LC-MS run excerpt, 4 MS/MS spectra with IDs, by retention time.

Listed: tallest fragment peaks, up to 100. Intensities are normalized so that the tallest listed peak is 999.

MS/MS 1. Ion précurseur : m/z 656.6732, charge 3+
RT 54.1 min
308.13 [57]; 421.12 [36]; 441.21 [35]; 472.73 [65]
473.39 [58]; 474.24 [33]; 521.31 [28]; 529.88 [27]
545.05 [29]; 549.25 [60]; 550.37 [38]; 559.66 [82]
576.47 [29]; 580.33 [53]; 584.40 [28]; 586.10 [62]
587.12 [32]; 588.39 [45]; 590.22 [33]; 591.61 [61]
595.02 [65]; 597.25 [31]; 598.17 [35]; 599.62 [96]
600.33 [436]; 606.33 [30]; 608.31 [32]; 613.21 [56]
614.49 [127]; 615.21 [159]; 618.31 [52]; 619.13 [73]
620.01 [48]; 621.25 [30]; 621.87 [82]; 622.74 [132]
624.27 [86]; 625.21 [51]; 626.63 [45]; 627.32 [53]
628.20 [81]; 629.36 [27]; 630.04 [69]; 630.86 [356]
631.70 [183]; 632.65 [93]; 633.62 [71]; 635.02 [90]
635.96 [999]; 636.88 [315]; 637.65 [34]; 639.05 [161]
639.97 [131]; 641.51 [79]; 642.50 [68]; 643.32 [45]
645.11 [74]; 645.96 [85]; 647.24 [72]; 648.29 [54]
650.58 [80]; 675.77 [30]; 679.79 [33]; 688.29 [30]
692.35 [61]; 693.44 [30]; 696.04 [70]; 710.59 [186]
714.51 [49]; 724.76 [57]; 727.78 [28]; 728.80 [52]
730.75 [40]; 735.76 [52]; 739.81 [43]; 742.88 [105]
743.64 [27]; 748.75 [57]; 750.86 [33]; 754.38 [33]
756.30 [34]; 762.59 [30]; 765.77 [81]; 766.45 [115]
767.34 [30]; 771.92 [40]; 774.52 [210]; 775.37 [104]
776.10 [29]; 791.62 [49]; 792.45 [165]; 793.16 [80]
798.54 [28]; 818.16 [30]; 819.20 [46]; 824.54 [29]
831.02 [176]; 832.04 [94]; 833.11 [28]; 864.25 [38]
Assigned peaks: 600.33 -> y_16^3, 774.52 -> y_14^2, 710.59 -> y_13^2, 831.02 -> y_15^2, 614.49 -> y_11-H2O^2, 549.25 -> b_5, 308.13 -> b_3
Sequence: LGHLQSSWDTLREAAAGR
Certainty: probable, 95%
Precursor error: +0.2 ppm
Intensity explained: 15%
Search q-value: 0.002

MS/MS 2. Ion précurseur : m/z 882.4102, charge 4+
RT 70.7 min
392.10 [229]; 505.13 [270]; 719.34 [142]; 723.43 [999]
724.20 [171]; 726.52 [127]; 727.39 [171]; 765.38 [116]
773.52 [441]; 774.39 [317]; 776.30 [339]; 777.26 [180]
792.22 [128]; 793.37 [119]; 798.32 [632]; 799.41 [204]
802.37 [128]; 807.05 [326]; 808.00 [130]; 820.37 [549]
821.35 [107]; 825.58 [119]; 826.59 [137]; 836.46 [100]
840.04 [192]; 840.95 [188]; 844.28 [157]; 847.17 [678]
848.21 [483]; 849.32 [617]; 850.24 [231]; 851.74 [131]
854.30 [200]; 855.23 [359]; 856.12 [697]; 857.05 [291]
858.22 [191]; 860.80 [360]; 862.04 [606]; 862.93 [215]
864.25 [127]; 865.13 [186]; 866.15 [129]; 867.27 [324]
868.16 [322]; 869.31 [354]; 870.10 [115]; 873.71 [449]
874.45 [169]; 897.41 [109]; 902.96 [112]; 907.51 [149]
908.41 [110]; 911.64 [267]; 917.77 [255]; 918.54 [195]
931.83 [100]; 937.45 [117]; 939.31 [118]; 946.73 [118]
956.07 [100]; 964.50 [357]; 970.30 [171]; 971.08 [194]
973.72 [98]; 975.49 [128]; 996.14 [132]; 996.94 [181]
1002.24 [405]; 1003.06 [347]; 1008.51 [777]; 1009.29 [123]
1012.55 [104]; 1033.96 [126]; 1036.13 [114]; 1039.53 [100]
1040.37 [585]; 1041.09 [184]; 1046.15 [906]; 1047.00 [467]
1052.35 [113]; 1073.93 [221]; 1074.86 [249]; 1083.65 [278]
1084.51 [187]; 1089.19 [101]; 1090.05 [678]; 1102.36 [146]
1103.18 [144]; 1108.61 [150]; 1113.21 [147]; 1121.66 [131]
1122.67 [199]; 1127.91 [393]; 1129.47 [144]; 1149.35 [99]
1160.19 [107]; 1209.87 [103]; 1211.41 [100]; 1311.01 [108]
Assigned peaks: 1046.15 -> b_30^3, 1008.51 -> b_29^3 or b_17-H2O^2, 856.12 -> b_14^2, 773.52 -> b_21^3, 855.23 -> b_24^3, 964.50 -> y_9, 776.30 -> y_7, 505.13 -> y_4, 392.10 -> y_3, 1073.93 -> b_18^2, 777.26 -> y_7 13C, 1108.61 -> y_11, 907.51 -> y_8, 719.34 -> y_6, 864.25 -> b_7, 908.41 -> y_8 13C
Sequence: RESESC[Carbamidomethyl]DC[Carbamidomethyl]LQGFQIVHSLGGGTGSGMGTLLMNK
Certainty: confident, 99%
Precursor error: +0.2 ppm
Intensity explained: 22%
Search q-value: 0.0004

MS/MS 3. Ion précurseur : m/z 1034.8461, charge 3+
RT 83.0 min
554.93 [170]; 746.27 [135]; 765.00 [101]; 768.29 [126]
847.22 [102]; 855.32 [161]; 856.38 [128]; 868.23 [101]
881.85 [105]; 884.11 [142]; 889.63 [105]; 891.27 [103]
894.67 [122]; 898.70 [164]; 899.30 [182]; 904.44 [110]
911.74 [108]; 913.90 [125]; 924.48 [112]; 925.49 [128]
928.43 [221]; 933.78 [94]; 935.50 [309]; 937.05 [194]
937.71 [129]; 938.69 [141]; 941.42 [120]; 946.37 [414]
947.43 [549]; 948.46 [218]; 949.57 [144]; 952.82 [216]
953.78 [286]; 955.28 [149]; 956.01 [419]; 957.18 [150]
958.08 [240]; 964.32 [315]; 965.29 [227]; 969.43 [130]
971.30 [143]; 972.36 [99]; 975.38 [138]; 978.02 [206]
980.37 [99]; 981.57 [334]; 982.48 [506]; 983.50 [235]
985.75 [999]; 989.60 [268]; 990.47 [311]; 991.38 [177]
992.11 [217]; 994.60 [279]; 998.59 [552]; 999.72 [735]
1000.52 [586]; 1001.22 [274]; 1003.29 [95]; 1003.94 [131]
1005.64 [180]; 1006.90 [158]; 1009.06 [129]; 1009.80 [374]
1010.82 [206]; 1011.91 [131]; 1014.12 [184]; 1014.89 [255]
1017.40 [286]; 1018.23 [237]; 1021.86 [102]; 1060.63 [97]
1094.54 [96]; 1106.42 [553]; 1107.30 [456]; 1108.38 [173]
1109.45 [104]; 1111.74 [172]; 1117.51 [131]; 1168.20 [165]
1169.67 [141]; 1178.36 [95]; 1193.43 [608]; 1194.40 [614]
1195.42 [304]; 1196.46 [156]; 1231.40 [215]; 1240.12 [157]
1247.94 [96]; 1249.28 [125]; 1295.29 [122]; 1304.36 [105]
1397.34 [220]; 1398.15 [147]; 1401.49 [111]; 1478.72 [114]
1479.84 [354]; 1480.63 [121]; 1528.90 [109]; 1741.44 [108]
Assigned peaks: 1193.43 -> y_10, 1106.42 -> y_9, 1107.30 -> y_9 13C, 1009.80 -> y_8, 994.60 -> b_9, 1397.34 -> b_26^2, 1010.82 -> y_8 13C, 1005.64 -> y_18^2, 1111.74 -> y_20^2 or b_21^2, 1168.20 -> b_22^2, 855.32 -> b_16^2, 768.29 -> y_6, 1478.72 -> b_27^2
Sequence: LHDC[Carbamidomethyl]GLQGLVASLSEESISPQLC[Carbamidomethyl]QGLYK
Certainty: probable, 90%
Precursor error: +0.1 ppm
Intensity explained: 17%
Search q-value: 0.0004

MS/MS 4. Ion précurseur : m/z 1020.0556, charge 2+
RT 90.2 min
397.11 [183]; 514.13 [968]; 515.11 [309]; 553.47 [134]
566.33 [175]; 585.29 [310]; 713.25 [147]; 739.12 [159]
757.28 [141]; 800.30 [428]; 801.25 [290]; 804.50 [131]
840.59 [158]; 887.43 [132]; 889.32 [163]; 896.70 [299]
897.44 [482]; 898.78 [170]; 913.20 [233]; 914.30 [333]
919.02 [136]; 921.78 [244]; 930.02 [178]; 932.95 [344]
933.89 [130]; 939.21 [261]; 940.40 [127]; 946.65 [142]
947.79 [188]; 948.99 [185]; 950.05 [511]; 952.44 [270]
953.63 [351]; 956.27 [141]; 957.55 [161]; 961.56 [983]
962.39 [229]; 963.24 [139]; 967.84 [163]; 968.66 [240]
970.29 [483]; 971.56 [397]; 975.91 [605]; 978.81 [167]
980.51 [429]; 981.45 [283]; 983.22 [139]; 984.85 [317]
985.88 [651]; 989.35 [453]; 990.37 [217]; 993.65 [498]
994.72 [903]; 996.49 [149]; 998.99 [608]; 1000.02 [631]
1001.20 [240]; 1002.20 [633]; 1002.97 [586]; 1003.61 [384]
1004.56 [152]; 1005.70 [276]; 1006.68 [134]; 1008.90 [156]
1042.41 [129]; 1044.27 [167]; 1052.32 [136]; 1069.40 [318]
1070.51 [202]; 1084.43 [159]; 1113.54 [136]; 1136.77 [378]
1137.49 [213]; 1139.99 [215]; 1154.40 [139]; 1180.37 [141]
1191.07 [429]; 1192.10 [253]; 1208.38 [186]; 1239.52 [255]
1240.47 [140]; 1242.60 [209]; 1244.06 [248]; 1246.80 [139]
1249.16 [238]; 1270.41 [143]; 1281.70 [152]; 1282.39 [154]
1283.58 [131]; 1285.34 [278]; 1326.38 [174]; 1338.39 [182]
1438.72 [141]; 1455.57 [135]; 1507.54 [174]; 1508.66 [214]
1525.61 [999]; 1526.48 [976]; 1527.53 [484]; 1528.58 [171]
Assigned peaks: 1525.61 -> b_16, 961.56 -> b_20^2, 1526.48 -> b_16 13C, 514.13 -> y_5, 970.29 -> y_10, 800.30 -> y_8, 1069.40 -> b_11, 585.29 -> y_6, 515.11 -> y_5 13C, 939.21 -> b_10-NH3 or y_19-H2O^2, 1239.52 -> b_13, 913.20 -> y_9, 1508.66 -> b_16-NH3, 1137.49 -> y_12-NH3, 1070.51 -> b_11 13C, 1326.38 -> b_14, 739.12 -> b_8-H2O, 1282.39 -> y_13, 713.25 -> y_7, 757.28 -> b_8, 956.27 -> b_10, 1240.47 -> b_13 13C, 1154.40 -> y_12, 1052.32 -> b_11-NH3, 1283.58 -> y_13 13C
Sequence: SGLGDDLVQALGLSKAPGLEV
Certainty: confident, 99%
Precursor error: +1.0 ppm
Intensity explained: 30%
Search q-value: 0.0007

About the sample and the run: For digestion, trypsin was used. Precursors were fragmented using CID. MS2 resolution: low (0.5 m/z tolerance).